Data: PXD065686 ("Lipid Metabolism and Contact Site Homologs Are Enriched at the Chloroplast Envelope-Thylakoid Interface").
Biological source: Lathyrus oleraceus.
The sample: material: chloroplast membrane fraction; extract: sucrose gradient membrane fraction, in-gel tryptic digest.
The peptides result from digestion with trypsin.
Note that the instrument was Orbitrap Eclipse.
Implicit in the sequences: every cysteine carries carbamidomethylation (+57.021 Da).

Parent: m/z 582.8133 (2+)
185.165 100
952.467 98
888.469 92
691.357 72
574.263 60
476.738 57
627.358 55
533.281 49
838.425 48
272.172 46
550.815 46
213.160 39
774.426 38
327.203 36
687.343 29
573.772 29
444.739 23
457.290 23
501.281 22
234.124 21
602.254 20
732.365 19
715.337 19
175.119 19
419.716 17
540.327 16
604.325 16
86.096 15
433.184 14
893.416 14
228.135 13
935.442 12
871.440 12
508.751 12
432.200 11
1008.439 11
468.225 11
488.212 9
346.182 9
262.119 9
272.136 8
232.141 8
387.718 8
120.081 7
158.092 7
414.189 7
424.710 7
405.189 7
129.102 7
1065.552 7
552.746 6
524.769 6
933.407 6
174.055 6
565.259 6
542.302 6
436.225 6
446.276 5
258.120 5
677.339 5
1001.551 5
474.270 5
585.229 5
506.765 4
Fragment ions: 86.096 imm(L/I); 120.081 imm(F); 158.092 y1-NH3; 175.119 y1; 185.165 a2; 213.160 b2; 228.135 int(LN); 234.124 int(NF-CO); 262.119 int(NF); 272.172 y2; 327.203 b3; 346.182 y6++; 387.718 y7-CH4SO++; 419.716 y7++; 444.739 y8-CH4SO++; 446.276 a4; 457.290 y4; 468.225 y8-NH3++; 474.270 b4; 476.738 y8++; 501.281 y9-CH4SO++; 524.769 y9-NH3++; 533.281 y9++; 540.327 y5-CH4SO; 550.815 parent-CH4SO++; 604.325 y5; 627.358 y6-CH4SO; 691.357 y6; 774.426 y7-CH4SO; 838.425 y7; 888.469 y8-CH4SO; 935.442 y8-NH3; 952.467 y8; 1001.551 y9-CH4SO; 1065.552 y9
Peptide: VLNFSM[Oxidation]GKPR
Certainty: 0.99
Competing matches: none close
Precursor error: -0.1 ppm
Explained intensity: 75%
Backbone bonds with an ion: 8 of 9
Source protein: NAD(P)H-quinone oxidoreductase subunit M, chloroplastic (KIW84_052564, A0A9D5AC36)
Taxon: Pisum sativum